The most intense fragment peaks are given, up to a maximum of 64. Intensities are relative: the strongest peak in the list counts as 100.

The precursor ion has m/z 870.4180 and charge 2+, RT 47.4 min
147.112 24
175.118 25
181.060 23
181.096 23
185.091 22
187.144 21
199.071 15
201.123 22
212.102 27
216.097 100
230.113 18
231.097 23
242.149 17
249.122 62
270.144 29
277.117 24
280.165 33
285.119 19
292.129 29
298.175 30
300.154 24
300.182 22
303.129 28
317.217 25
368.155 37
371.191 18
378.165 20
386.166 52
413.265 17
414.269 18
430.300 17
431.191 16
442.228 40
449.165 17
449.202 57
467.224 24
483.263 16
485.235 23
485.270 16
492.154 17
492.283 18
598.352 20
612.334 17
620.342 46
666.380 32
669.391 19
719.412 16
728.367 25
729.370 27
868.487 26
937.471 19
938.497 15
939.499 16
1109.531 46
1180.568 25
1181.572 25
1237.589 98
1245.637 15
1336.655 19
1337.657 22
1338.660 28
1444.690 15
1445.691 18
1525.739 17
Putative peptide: SQSTVGAGDSMVGAMTLK [secure]
Chemical formula: C70H122N20O27S2; Calculated mass: 1738.8230 Da; Bond coverage: 10 of 17; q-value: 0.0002; Protein: ATP-dependent 6-phosphofructokinase isozyme 2 (pfkB, P06999); Position in protein: 248-265; Organism: Escherichia coli; Stretches of unproven order: S1-Q2, G8-M11, G13-A14, M15-L17
Peak labels:
m/z 147.112: y1
m/z 199.071: b2-NH3
m/z 216.097: b2
m/z 285.119: b3-H2O
m/z 303.129: b3
m/z 386.166: b4-H2O
m/z 485.235: b5-H2O
m/z 492.283: y4
m/z 620.342: y6
m/z 719.412: y7
m/z 1109.531: y11
m/z 1180.568: y12
m/z 1181.572: y12 isotope
m/z 1237.589: y13
m/z 1336.655: y14
m/z 1337.657: y14 isotope
m/z 1338.660: y14 2nd isotope

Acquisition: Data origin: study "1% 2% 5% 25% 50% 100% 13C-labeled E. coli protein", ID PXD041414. Species of origin: Escherichia coli. The sample: material: cells; medium: M9 minimal medium with glucose; extract: TCA-acetone protein extract, FASP tryptic digest; treatment: 13C-glucose labelling; dose: 5% 13C atom abundance. The peptides come from proteins digested with trypsin. Fragmentation by HCD; spectra measured on Orbitrap Fusion.